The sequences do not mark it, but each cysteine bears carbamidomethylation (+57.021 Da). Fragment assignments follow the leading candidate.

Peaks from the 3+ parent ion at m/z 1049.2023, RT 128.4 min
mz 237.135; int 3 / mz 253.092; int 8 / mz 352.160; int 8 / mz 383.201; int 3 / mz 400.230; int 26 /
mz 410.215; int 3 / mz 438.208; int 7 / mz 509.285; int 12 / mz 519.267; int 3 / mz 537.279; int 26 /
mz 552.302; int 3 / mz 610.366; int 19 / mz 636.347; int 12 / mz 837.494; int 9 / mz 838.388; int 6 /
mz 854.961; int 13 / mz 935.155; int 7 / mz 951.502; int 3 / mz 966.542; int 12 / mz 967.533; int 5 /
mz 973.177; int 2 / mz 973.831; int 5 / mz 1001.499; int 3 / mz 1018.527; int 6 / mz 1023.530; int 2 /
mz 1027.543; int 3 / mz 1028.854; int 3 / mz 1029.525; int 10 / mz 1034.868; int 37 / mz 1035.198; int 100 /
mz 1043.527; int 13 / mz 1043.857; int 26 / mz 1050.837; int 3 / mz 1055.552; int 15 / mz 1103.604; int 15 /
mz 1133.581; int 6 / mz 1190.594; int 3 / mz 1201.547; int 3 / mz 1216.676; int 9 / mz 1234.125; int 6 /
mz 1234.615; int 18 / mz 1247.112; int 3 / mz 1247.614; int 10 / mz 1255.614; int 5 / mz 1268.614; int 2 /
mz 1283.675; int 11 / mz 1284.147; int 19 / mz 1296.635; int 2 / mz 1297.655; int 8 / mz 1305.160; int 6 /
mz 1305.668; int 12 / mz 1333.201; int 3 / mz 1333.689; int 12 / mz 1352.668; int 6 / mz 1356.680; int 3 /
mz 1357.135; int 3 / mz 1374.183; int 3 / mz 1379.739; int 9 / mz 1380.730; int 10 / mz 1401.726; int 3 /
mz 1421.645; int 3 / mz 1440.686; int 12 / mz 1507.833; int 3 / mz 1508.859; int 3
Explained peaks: 352.160 (int DHV), 383.201 (y3-NH3), 400.230 (y3), 410.215 (a4), 438.208 (b4), 509.285 (a5), 519.267 (b5-H2O), 537.279 (b5), 552.302 (y9++), 610.366 (y5), 636.347 (b6), 837.494 (y7), 966.542 (y8), 1043.527 (parent-NH3+++), 1043.857 (parent-NH3+++ isotope), 1103.604 (y9), 1201.547 (b11), 1216.676 (y10), 1247.112 (y21-NH3++), 1255.614 (y21++), 1268.614 (b22++), 1296.635 (y22-NH3++), 1305.160 (y22++), 1305.668 (y22++ isotope), 1379.739 (y11), 1380.730 (y11 isotope)
Putative peptide: GKDHVVSDFSEHGSLK[+43.0058]YLHENLPIPQR
Match confidence: likely, 65%
Also possible: [+43.0058]-GKDHVVSDFSEHGSLKYLHENLPIPQR (unlikely, 25%)
The doubt is over which residue is modified.
From protein: Delta-1-pyrroline-5-carboxylate synthase (ALDH18A1, P54886)

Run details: The specimen is from Homo sapiens. Experimental condition: strain: LoVo. The digestion used trypsin. The method of fragmentation was HCD.